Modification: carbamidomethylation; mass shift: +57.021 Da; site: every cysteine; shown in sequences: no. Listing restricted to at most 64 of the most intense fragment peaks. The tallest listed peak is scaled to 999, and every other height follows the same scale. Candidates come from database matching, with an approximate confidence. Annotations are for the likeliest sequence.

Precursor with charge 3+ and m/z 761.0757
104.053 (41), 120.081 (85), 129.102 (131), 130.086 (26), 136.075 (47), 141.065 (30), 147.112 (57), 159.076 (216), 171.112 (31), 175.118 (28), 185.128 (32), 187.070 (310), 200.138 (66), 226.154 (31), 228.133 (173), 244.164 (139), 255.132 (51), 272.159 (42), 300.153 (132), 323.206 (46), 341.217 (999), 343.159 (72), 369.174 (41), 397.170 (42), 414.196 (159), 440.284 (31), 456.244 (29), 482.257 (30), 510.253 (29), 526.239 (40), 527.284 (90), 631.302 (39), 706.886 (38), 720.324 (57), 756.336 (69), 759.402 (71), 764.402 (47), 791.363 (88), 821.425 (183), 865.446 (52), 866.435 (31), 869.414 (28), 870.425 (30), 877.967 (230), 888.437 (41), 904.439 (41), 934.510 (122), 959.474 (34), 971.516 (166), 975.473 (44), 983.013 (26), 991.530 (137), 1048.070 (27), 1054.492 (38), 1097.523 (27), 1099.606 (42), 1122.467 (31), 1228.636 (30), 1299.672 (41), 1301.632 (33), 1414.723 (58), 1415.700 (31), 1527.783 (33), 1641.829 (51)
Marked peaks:
m/z 147.11: y_1+ +K
m/z 244.16: y_2+ +P
m/z 341.22: y_3+ +P
m/z 171.11: y_3++
m/z 440.28: y_4+ +V
m/z 971.52: y_9+
m/z 1099.61: y_10+ +K
m/z 1228.64: y_11+ +E
m/z 1299.67: y_12+ +A
m/z 706.89: y_13++ +L
m/z 1527.78: y_14+ +D
m/z 764.40: y_14++
m/z 1641.83: y_15+ +N
m/z 821.43: y_15++
m/z 877.97: y_16++ +L
m/z 934.51: y_17++ +L
m/z 991.53: y_18++ +N
m/z 1048.07: y_19++ +L
m/z 187.07: b_2+ +DA
m/z 300.15: b_3+ +L
m/z 414.20: b_4+ +N
m/z 527.28: b_5+ +L
m/z 129.10: y_1-H2O+
m/z 130.09: y_1-NH3+
m/z 226.15: y_2-H2O+
m/z 323.21: y_3-H2O+
m/z 983.01: y_18-NH3++
m/z 397.17: b_4-NH3+
m/z 510.25: b_5-NH3+
m/z 159.08: a_2+
m/z 272.16: a_3+
m/z 185.13: internal AL
m/z 200.14: internal LN-CO
m/z 228.13: internal LN
m/z 343.16: internal LND
m/z 456.24: internal LLND
m/z 631.30: internal PESFAV
m/z 120.08: F immonium
Possible peptides:
1. DALNLLNDLAEKPESFAVPPK, probability 99%
Chemical formula: C103H165N25O33
Calculated mass: 2280.2002 Da
Mass error: +2.2 ppm
Bonds covered: 15 of 20
Neutral mass: 2280.205 Da

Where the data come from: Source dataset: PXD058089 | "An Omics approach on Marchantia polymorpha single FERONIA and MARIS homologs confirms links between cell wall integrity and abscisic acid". The sample is from Marchantia polymorpha. Experimental condition: run type: fraction series; material: thallus with rhizoids; pooled conditions: Tak-1, Tak-2, Mpfer-1, Mpmri-1; extract: strong cation exchange fractionation; fraction: SCX fraction 7. Proteins were proteolysed with trypsin. Mass spectrometer: Q Exactive Plus. Fragmentation method: HCD.